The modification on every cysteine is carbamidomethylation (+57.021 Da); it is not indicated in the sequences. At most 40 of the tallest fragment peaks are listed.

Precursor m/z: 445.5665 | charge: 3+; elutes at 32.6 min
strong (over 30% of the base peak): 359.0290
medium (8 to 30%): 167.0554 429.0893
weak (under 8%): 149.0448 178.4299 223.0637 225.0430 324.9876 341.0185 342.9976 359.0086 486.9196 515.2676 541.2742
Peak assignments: none made
Best match: NANFKFTDHLK
Certainty: 0.60
Measured neutral mass: 1333.678 Da

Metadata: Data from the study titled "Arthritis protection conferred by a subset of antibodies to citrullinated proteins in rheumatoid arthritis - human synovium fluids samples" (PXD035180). The sample comes from Homo sapiens. Sample details: material: synovial fluid, immunoprecipitated; clinical group: rheumatoid arthritis. Enzyme used for proteolysis: trypsin. Recorded with HCD fragmentation (instrument: Orbitrap Fusion Lumos).